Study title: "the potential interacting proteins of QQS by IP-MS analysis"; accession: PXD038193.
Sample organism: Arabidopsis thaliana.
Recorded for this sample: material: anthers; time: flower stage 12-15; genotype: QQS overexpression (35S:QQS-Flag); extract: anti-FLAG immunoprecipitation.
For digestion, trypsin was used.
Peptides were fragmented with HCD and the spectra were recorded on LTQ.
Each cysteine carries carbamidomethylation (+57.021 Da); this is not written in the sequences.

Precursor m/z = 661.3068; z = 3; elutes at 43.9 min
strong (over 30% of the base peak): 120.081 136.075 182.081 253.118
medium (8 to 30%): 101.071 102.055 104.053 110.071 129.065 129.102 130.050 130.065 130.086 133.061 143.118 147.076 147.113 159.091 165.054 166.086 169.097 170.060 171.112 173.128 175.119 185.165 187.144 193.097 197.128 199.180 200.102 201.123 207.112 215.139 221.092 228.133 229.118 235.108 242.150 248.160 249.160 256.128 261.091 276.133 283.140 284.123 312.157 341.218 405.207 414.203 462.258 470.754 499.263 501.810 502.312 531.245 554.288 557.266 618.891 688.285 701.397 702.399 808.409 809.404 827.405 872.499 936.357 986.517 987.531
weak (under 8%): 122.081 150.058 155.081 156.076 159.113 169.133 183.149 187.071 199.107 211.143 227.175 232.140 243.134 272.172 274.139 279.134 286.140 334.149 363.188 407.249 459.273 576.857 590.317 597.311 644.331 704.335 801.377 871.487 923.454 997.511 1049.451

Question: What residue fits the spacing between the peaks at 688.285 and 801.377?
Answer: That is a gap of 113.092, so it matches leucine or isoleucine (L/I) (residue mass 113.084).

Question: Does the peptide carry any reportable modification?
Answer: No modifications to list.

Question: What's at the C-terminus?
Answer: The residue is lysine (K).

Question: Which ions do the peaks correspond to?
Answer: immonium F (120.081), immonium E (102.055), y1-H2O (129.102), y1 (147.113), y2 (248.160), b6 (688.285), immonium Q (101.071), b2 (276.133), y1-NH3 (130.086), y7 (808.409), y4 (462.258), y6-NH3 (644.331), b7 (801.377), y5 (590.317), y8 (923.454), y3 (363.188)

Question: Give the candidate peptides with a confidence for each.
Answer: FQEPGEIEEDFAQVDTK
Certainty: 99%

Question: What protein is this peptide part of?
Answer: soluble epoxide hydrolase (At4g02340, A0A178V3C7), residues 154 to 170; it is shared, with other genes numbering 1.